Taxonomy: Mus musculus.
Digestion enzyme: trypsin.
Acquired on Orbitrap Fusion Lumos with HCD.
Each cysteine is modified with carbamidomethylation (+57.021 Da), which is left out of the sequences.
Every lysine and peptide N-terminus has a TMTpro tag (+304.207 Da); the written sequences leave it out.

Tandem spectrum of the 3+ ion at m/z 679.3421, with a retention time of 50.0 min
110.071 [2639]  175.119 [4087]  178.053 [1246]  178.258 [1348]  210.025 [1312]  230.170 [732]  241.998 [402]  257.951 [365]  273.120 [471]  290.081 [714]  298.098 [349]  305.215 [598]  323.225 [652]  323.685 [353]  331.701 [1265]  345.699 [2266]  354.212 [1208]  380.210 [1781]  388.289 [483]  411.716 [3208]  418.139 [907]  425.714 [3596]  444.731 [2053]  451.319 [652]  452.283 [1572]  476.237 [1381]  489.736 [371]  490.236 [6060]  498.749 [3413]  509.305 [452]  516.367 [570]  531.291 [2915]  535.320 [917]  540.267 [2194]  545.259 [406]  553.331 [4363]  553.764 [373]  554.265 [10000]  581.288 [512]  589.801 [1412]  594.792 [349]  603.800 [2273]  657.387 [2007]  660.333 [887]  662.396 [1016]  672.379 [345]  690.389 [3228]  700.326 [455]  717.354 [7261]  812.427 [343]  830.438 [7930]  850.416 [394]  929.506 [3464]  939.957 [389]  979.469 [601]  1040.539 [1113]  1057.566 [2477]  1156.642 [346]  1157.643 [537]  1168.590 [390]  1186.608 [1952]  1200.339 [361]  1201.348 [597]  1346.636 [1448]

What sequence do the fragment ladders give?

Neutral precursor mass: 2035.004 Da, from m/z 679.3421 at charge 3+.

Reading from the C-terminal end, the y series starts at water plus a proton (19.018):
y1 175.119: +156.101 = R
y? 531.291: +356.172 = an unassigned stretch
y? 660.333: +129.042 = E
y? 717.354: +57.021 = G
y? 830.438: +113.084 = L/I
y? 929.506: +99.068 = V
y? 1057.566: +128.060 = Q
y? 1186.608: +129.042 = E
y? 1346.636: +160.028 = C(+57.02)
MH+ minus the last y ion: 689.38 = an unassigned stretch

From the N-terminus, the b series, with one proton (1.007) as its origin:
b1 452.283: +451.276 = F with the terminal +304.21
b2 553.331: +101.048 = T
b3 690.389: +137.058 = H
b4 850.416: +160.027 = C(+57.02)
b5 979.469: +129.053 = E

What the steps support is FTHCEQVLGE<gap 356.172>R; they leave the rest open. Read L as L or I.

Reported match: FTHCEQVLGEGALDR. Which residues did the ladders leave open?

356.172 Da is GALD, whose residues add up to 356.170.
The whole peptide comes to 2035.012 Da, against 2035.004 measured.

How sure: good
Annotated peaks:
110.07	Imm-H
175.12	y1+
273.12	y2-NH3+
290.08	internal-CE
298.10	internal-HC
305.22	whole tag
345.70	b3++
418.14	internal-CEQ
425.71	b4++
452.28	b1+
490.24	b5++
531.29	y5+
535.32	b2-H2O+
545.26	b6-H2O++
553.33	b2+
554.27	b6++
594.79	b7-H2O++
603.80	b7++
660.33	y6+
662.40	a3+
672.38	b3-H2O+
690.39	b3+
700.33	y7-NH3+
717.35	y7+
812.43	y8-H2O+
830.44	y8+
850.42	b4+
929.51	y9+
979.47	b5+
1040.54	y10-NH3+
1057.57	y10+
1168.59	y11-H2O+
1186.61	y11+
1346.64	y12+